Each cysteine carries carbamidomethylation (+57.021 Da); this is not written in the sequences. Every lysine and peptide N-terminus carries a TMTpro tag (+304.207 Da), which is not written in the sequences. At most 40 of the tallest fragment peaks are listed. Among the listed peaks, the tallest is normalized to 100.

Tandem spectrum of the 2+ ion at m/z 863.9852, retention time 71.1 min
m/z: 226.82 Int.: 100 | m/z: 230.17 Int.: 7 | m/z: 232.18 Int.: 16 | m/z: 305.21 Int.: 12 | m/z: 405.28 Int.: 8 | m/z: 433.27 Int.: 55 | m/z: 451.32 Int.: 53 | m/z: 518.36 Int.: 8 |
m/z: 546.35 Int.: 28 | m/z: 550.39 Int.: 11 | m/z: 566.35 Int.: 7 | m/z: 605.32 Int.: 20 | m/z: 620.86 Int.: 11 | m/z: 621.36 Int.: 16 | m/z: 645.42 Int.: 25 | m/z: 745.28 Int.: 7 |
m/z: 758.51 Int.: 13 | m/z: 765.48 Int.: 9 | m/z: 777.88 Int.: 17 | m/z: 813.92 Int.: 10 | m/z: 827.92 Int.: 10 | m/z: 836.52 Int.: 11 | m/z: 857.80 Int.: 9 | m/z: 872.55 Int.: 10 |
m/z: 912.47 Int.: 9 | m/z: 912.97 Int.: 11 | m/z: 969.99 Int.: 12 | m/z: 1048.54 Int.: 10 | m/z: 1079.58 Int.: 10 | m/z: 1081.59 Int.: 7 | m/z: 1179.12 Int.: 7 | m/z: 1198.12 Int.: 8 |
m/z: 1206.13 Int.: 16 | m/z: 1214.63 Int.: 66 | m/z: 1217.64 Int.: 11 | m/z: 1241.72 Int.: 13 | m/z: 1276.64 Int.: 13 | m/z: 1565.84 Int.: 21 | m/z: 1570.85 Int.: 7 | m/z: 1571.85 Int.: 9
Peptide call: GQDSWGLIDK, probability 0.85 or other, probability 0.15
PTMs: only the fixed ones; Matched intensity: 16%; Protein match: Protease heat shock protein (htpx, Q6MJH9); Position in protein: 65-74; Taxon: Bdellovibrio bacteriovorus; Neutral mass: 1725.956 Da
Labelled peaks:
intact tag 305.21
y1 451.32
y2 566.35
b3 605.32
b7 1048.54
b9 1276.64

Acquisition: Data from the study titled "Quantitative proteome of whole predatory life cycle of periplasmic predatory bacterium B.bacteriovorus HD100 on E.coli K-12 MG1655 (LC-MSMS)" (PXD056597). Sample source (organism): Bdellovibrio bacteriovorus HD100. The sample: strain: HD100 and K-12 MG1655; material: cell pellet; genotype: wild type; medium: Ca/HEPES buffer. Protease: trypsin. Acquisition was done on Orbitrap Fusion Lumos.